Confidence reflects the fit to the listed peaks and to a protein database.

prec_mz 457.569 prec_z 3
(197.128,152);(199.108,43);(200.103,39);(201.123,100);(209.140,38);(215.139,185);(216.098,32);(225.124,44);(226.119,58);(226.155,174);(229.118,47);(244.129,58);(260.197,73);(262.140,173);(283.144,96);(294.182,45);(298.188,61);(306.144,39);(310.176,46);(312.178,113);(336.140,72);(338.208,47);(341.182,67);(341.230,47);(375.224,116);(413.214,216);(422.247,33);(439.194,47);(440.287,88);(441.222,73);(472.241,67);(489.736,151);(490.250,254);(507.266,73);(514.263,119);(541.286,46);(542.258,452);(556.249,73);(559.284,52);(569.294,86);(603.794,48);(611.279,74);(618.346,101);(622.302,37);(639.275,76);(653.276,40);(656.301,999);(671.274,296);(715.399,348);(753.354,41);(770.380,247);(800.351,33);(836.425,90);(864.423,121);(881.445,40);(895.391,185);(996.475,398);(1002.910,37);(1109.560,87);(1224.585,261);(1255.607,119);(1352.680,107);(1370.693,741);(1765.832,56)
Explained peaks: 201.12: internal DL-CO, 226.16: internal PK, 229.12: internal DL, 244.13: y2-H2O, 262.14: y2, 298.19: b2, 341.18: internal PKD, 375.22: y3, 413.21: b3, 472.24: y4-H2O, 489.74: b8-H2O^2+, 490.25: y4, 514.26: a4, 542.26: b4, 569.29: internal PKDLD, 603.79: b10-H2O^2+, 618.35: y5, 639.28: b5-NH3, 656.30: b5, 715.40: y6, 753.35: b6, 864.42: b7-NH3, 881.45: b7, 996.48: b8, 1109.56: b9, 1224.59: b10, 1370.69: parent
Match: (+27.99)-LRDENPKDLDK
Certainty: 85%
Mods: formylation on the N-terminus | Bond coverage: 9 of 10 | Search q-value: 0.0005 | Protein's organism: Saccharomyces cerevisiae | Measured neutral mass: 1369.685 Da | Order not fixed by the main ion series: L1-R2

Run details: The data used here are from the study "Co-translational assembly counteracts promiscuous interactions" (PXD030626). Sample origin: Saccharomyces cerevisiae. Enzymatic digestion was performed using trypsin. The instrument was Orbitrap Fusion Lumos. Processing: isotope clusters collapsed and converted to charge 1; other peaks left as measured.